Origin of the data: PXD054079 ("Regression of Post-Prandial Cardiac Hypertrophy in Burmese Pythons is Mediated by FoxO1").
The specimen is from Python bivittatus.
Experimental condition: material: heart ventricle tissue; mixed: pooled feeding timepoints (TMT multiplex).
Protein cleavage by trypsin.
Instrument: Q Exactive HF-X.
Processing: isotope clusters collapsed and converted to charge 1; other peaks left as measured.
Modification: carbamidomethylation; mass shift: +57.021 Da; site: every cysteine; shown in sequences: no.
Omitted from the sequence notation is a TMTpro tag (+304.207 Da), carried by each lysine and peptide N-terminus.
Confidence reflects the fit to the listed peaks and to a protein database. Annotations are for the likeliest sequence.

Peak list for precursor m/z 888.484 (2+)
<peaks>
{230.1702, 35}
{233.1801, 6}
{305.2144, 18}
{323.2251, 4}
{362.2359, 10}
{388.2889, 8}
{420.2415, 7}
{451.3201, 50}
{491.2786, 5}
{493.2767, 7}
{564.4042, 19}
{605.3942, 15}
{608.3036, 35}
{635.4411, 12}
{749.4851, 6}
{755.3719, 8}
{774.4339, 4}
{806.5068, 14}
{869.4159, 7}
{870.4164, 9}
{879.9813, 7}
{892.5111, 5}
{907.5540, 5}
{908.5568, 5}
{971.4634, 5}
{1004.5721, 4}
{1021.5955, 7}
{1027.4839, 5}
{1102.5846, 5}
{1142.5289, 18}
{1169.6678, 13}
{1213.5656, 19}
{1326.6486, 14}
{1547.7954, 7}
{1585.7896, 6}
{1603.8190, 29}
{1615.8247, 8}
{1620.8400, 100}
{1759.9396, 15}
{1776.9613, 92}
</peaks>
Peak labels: y1 = 451.3201; y2 = 564.4042; y3 = 635.4411; y4 = 749.4851; y5 = 806.5068; y6 = 907.5540; y7 = 1021.5955; b1 = 362.2359; b2 = 493.2767; b3 = 608.3036; b4 = 755.3719; b5 = 869.4159; b7 = 1027.4839; y7-NH3 = 1004.5721; cleaved tag = 305.2144
Sequences that fit:
- GMDFNTGNALK: high, 99%
Mods: only the fixed ones | Elemental formula: C65[13C]14H128N16[15N]4O23S | Theoretical neutral mass: 1774.9533 Da | Matched intensity: 32% | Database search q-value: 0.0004 | Protein: Leucine-rich repeat-containing protein 47 (LRRC47, A0A9F2WK42) | Measured neutral mass: 1774.953 Da | Residues the ladder does not order: none